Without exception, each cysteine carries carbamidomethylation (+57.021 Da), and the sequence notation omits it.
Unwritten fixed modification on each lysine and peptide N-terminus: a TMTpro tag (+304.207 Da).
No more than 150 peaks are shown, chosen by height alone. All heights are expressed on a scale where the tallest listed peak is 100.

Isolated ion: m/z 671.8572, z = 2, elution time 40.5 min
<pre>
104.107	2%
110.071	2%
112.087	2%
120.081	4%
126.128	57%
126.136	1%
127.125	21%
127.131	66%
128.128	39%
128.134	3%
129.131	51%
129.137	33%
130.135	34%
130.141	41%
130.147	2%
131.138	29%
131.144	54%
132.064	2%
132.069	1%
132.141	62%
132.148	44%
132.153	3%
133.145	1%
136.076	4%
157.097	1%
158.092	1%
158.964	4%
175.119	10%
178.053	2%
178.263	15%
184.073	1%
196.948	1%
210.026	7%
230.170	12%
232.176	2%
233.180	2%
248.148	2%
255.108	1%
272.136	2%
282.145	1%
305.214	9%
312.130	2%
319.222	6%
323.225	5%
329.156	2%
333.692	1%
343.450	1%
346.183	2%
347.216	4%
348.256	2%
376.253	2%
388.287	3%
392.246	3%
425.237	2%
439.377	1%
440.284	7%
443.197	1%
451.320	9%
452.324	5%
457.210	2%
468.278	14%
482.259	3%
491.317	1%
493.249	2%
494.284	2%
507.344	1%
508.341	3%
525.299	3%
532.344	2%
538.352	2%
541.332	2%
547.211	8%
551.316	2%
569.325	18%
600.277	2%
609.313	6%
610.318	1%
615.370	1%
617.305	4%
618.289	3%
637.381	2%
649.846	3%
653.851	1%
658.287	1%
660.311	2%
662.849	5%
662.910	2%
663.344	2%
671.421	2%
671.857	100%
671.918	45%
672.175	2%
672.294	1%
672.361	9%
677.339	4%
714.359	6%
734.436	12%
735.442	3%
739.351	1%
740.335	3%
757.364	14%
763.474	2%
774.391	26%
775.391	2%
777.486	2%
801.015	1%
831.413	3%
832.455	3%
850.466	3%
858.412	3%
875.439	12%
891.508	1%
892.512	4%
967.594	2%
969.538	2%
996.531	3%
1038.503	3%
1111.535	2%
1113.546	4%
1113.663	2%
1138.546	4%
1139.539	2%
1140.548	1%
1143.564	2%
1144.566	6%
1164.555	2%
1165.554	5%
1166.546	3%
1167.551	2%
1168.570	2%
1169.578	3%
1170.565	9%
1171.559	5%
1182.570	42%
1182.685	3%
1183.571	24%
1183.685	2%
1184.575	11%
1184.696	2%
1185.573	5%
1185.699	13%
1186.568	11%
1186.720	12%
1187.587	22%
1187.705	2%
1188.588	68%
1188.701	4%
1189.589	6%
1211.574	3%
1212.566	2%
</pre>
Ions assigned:
m/z 112.087: immonium R-NH3
m/z 120.081: immonium F
m/z 126.128: reporter
m/z 126.136: reporter
m/z 127.125: reporter
m/z 127.131: reporter
m/z 128.128: reporter
m/z 128.134: reporter
m/z 129.131: reporter
m/z 129.137: reporter
m/z 130.135: reporter
m/z 130.141: reporter
m/z 130.147: reporter
m/z 131.138: reporter
m/z 131.144: reporter
m/z 132.141: reporter
m/z 132.148: reporter
m/z 132.153: reporter
m/z 133.145: reporter
m/z 136.076: immonium Y
m/z 158.092: y1-NH3
m/z 175.119: y1
m/z 272.136: y2-NH3
m/z 282.145: internal-PPS
m/z 305.214: tag ion
m/z 329.156: y3-NH3
m/z 346.183: y3
m/z 440.284: a1
m/z 468.278: b1
m/z 493.249: y4
m/z 541.332: a2
m/z 551.316: b2-H2O
m/z 569.325: b2
m/z 600.277: internal-PPSFGN
m/z 660.311: y6-NH3
m/z 662.849: p-H2O++
m/z 663.344: p-H2O++ iso1
m/z 671.857: p++
m/z 677.339: y6
m/z 757.364: y7-NH3
m/z 774.391: y7
m/z 775.391: y7 iso1
m/z 832.455: b5-H2O
m/z 850.466: b5
m/z 858.412: y8-NH3
m/z 875.439: y8
Leading candidate: YTPPSFGNR - near certain
PTMs: only the fixed ones
Precursor mass error: -0.3 ppm
Matched intensity: 59%
Bonds covered: 6 of 8
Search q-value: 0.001
Protein match: Trans-2,3-enoyl-CoA reductase-like (Tecrl, Q8BFZ1)
Location: 238-246
Order not shown by the fragments: P4-S5, G7-N8

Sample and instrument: Sample origin: Mus musculus. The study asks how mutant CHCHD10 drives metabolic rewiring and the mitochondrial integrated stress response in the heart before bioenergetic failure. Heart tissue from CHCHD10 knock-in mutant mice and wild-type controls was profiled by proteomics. Sample conditions: material: heart. For digestion, trypsin was used. The measurements used Orbitrap Fusion Lumos as the mass spectrometer and HCD for fragmentation.